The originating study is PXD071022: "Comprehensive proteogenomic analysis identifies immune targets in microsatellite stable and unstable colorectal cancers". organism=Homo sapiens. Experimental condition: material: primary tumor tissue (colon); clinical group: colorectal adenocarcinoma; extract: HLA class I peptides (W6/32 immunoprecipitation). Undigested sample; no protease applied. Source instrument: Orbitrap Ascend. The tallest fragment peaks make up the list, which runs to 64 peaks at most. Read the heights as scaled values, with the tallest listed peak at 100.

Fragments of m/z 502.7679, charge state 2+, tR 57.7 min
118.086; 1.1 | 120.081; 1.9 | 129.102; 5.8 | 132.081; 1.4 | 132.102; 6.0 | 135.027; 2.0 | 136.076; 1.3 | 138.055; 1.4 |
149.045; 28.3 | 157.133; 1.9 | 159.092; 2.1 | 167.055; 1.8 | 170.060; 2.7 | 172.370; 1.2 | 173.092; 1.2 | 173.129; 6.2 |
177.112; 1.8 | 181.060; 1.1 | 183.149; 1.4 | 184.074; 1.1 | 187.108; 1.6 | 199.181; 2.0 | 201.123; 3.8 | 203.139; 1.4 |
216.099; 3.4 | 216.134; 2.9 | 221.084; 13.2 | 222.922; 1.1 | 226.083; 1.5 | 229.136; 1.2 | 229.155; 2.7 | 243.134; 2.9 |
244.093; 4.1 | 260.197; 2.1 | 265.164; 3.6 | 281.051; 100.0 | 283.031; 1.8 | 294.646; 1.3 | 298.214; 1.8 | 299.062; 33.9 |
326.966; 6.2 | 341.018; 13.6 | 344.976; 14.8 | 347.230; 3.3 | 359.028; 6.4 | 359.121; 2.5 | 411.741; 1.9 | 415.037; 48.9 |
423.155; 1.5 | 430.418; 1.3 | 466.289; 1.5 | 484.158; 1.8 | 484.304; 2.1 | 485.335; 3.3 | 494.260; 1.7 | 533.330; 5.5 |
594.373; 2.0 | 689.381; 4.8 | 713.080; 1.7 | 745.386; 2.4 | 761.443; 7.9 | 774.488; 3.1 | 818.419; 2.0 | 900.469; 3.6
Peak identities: y1 +L at 132.102; y2 +K at 260.197; y3 +S at 347.230; y5 +SV at 533.330; y7 +DI at 761.443; b2 +NE at 244.093; b3 +D at 359.121; b2-H2O at 226.083; a2 at 216.099; precursor-NH3^2 at 494.260
Candidate: NEDISVSKL - 0.90
Modifications: none
Molecular formula: C42H73N11O17
Calculated mass: 1003.5186 Da
Precursor mass error: +2.6 ppm
Explained intensity: 9%
Protein: Folliculin-interacting protein 1 (FNIP1, Q8TF40)
Protein positions: 67-75
Residues whose order the peaks leave open: N1-E2, S5-V6